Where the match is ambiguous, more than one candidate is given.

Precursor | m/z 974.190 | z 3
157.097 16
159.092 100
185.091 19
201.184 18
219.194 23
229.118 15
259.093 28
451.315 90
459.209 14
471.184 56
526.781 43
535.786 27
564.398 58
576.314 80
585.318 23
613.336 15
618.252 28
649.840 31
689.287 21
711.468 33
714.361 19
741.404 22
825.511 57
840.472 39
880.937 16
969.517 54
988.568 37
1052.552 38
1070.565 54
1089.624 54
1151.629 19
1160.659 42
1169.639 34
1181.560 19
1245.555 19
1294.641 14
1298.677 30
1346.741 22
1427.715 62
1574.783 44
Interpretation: (itraq8)-TFSTVETVEEFWATYNFLK(itraq8) (strong)
Elemental formula: C124[13C]14H202N28[15N]2O39 | Theoretical neutral mass: 2919.5156 Da | Bond coverage: 15 of 18 | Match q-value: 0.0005 | Species: Phaeodactylum tricornutum | Neutral mass: 2919.548 Da | Order not shown by the fragments: T1-T4
Assignments: immonium W at 159.092, int VE at 229.118, int EE at 259.093, y1 at 451.315, int ETVE at 459.209, y2 at 564.398, y3 at 711.468, b4 at 741.404, y4 at 825.511, b5 at 840.472, b6 at 969.517, y5 at 988.568, b7-H2O at 1052.552, b7 at 1070.565, y6 at 1089.624, b8-H2O at 1151.629, y7 at 1160.659, b8 at 1169.639, b9 at 1298.677, y8 at 1346.741, b10 at 1427.715, b11 at 1574.783

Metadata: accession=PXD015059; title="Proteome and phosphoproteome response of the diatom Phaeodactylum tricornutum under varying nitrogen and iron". Species sampled: Phaeodactylum tricornutum. Recorded for this sample: material: cells. Proteolytic enzyme: trypsin. Tandem mass spectra were obtained on LTQ Orbitrap Velos.